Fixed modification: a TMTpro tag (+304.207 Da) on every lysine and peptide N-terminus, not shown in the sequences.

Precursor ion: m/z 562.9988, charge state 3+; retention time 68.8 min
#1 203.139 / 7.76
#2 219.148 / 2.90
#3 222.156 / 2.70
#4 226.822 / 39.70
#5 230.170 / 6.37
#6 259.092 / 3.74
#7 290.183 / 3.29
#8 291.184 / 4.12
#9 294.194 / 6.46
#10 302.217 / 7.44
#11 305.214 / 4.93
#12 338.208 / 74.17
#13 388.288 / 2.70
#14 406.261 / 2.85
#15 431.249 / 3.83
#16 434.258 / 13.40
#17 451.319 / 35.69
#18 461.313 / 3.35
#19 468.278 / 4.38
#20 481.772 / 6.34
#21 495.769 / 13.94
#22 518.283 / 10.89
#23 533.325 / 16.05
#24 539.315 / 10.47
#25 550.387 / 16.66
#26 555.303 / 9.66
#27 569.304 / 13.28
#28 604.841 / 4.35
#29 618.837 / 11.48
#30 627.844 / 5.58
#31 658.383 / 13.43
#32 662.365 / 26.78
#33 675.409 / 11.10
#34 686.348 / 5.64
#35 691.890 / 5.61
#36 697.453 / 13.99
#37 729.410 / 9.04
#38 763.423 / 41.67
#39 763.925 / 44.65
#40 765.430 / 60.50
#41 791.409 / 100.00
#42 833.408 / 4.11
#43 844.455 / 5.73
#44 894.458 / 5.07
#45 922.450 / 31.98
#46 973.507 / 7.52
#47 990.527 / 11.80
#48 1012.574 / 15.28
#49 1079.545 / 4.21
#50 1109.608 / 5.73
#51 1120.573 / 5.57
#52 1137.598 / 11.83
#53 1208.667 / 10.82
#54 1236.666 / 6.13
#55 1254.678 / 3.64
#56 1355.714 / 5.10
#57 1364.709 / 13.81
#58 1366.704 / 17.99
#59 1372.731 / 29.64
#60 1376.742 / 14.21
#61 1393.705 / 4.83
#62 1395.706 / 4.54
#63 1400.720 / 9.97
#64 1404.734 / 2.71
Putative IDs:
* RVDWEFVK: secure, 99%
Calculated mass: 1685.9750 Da
Mass error: -0.3 ppm
Species: Bdellovibrio bacteriovorus
Precursor neutral mass: 1685.975 Da
Fragment annotation: 451.319 is y1 +K; 550.387 is y2 +V; 697.453 is y3 +F; 1012.574 is y5 +WE; 461.313 is b1 +R; 675.409 is b3 +VD; 338.208 is b3++; 431.249 is b4++ +W; 990.527 is b5 +E; 495.769 is b5++; 1137.598 is b6 +F; 569.304 is b6++; 1236.666 is b7 +V; 618.837 is b7++; 555.303 is y6-H2O++; 1208.667 is y7-H2O; 658.383 is b3-NH3; 844.455 is b4-NH3; 973.507 is b5-NH3; 1120.573 is b6-NH3; 1109.608 is a6; 305.214 is whole tag

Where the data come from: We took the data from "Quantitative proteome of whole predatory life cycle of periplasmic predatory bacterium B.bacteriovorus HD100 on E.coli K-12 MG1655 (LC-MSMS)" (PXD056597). The sample analysed here came from Bdellovibrio bacteriovorus HD100. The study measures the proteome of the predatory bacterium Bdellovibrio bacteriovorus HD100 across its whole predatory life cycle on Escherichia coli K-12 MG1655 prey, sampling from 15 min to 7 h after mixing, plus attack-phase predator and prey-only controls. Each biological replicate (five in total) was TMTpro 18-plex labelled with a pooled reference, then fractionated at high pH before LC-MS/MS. Sample details: strain: HD100 and K-12 MG1655; material: cell pellet; genotype: wild type; medium: Ca/HEPES buffer. Digested with trypsin. Run on Orbitrap Fusion Lumos.